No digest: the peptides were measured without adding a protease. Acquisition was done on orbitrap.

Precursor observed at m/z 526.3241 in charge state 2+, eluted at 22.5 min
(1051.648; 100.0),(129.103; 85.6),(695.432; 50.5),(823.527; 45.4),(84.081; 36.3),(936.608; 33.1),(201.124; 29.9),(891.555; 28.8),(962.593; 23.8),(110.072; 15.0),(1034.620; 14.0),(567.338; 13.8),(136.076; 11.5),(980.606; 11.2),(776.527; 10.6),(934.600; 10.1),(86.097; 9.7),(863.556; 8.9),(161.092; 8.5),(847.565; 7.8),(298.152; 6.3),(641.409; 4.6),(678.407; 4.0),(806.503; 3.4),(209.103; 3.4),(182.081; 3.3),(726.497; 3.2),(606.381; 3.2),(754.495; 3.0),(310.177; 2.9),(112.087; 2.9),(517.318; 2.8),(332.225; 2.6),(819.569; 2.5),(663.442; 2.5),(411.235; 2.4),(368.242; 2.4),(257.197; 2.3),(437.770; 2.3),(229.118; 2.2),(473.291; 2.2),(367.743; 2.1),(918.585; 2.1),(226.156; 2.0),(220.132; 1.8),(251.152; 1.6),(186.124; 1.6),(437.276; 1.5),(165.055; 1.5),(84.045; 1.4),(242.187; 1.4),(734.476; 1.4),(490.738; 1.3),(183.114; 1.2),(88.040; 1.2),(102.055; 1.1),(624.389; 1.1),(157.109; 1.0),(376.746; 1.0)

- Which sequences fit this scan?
  #1 DLKKRLHAA - 0.99

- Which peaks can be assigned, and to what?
  695.43 is y6, 823.53 is y7, 84.08 is immonium K-NH3, 936.61 is y8, 201.12 is a2, 891.56 is b7, 962.59 is b8, 110.07 is immonium H, 567.34 is y5, 934.60 is a8, 86.10 is immonium L/I, 863.56 is a7, 161.09 is y2, 298.15 is y3, 641.41 is b5, 678.41 is y6-NH3, 806.50 is y7-NH3, 209.10 is internal HA, 726.50 is a6, 754.50 is b6, 112.09 is immonium R-NH3, 517.32 is parent-H2O 2+, 411.24 is y4, 257.20 is internal KK, 437.77 is b7-NH3 2+, 229.12 is b2, 251.15 is internal LH, 437.28 is b7-H2O 2+, 242.19 is internal LK, 88.04 is a1, 624.39 is b5-NH3

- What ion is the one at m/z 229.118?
  Assignment for m/z 229.118: b2, i.e. the first 2 residues (DL), charge 1+.

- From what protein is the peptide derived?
  Serine/threonine-protein kinase Nek2 (NEK2, P51955), residues 412 to 420.

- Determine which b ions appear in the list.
  b2, b5, b6, b7 and b8.